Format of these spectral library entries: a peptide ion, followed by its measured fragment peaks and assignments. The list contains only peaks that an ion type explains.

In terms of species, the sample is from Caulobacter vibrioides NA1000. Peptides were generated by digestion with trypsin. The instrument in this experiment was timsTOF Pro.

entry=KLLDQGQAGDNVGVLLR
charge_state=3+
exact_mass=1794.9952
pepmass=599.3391
#|MZ|Rel. Int.|annotation
1|244.093|4|internal-DQ
2|314.145|4|internal-QGQ
3|328.188|4|b6^2
4|328.728|4|y6^2
5|383.219|4|b7-H2O^2
6|401.289|24|y3
7|456.252|3|b9^2
8|540.340|4|y5-NH3
9|557.375|100|y5
10|655.389|6|b6
11|656.452|7|y6
12|770.485|17|y7
13|783.440|8|b7
14|854.473|15|b8
15|885.522|7|y8
16|942.524|5|y9
17|1013.569|6|y10
18|1140.565|22|b11
19|1239.634|9|b12
$$$$
Certainty: confident

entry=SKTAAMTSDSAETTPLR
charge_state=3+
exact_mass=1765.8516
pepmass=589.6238
#|MZ|Rel. Int.|annotation
1|346.176|36|b7^2
2|385.249|94|y3
3|388.217|27|b4
4|486.295|38|y4
5|583.953|26|parent-NH3^3
6|587.351|100|y5
7|716.390|80|y6
8|787.425|33|y7
9|874.459|37|y8
10|875.402|28|b9-H2O
11|893.409|24|b9
$$$$
Certainty: confident